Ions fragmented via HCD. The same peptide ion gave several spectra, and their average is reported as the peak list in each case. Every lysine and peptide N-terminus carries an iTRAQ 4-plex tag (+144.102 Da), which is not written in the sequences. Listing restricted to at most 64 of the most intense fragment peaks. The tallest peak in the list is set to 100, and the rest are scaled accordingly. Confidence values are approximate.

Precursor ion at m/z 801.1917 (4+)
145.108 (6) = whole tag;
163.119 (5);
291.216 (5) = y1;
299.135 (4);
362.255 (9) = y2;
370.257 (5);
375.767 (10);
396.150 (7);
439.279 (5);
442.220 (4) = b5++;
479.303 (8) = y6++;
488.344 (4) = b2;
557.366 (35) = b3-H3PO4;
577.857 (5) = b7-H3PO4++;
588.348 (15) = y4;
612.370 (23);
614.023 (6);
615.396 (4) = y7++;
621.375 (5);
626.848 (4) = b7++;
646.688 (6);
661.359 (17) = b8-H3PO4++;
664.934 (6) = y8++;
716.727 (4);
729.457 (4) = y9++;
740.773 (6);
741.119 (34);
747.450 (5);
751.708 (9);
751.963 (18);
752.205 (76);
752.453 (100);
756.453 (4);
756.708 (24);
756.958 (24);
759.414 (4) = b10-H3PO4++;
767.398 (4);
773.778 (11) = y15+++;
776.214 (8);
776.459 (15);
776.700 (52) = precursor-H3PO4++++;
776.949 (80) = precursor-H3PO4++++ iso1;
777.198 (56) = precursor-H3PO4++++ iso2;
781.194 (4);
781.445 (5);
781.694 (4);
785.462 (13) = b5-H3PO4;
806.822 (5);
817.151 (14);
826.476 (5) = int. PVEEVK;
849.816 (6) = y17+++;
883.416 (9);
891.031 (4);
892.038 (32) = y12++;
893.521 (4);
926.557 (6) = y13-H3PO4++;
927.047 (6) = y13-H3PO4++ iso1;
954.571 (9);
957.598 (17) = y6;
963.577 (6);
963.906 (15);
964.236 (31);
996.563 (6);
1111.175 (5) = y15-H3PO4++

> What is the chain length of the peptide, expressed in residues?
20 amino acid residues.

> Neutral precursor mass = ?
Subtract 1.00728 from the m/z and multiply the result by 4: 3200.738 Da.

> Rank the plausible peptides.
AKS(+79.97)PMPKS(+79.97)PVEEVKPKPEAK
Estimated confidence: firm

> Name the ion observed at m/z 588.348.
That's y4 at m/z 588.348, in other words the last 4 residues (PEAK), charge 1+.

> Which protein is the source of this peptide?
Neurofilament medium polypeptide (Nefm, P08553), residues 603 to 622.